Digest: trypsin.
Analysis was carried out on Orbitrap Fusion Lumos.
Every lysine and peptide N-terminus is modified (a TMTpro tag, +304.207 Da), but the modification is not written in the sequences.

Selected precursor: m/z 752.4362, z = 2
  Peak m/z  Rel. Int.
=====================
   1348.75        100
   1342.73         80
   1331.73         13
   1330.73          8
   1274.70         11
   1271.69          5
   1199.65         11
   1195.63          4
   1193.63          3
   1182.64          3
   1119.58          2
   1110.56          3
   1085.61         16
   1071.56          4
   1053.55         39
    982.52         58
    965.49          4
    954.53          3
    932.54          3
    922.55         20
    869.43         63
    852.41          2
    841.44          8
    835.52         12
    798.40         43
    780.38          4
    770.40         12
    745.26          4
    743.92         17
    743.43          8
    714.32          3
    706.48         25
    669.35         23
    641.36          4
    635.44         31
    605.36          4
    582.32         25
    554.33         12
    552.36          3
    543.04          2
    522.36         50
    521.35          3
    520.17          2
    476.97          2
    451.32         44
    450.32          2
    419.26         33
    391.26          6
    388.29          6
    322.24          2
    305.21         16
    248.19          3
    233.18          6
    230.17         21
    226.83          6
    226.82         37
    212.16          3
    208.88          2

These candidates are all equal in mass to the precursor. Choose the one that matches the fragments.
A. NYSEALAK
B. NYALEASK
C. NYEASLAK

Answer: A

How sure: almost certain, 99%
Labelled peaks: 305.21 (whole tag); 391.26 (a1); 419.26 (b1); 451.32 (y1); 522.36 (y2); 554.33 (a2); 582.32 (b2); 635.44 (y3); 641.36 (a3); 669.35 (b3); 706.48 (y4); 743.43 (parent-H2O 2+); 743.92 (parent-NH3 2+); 770.40 (a4); 780.38 (b4-H2O); 798.40 (b4); 835.52 (y5); 841.44 (a5); 852.41 (b5-NH3); 869.43 (b5); 922.55 (y6); 954.53 (a6); 965.49 (b6-NH3); 982.52 (b6); 1053.55 (b7); 1085.61 (y7)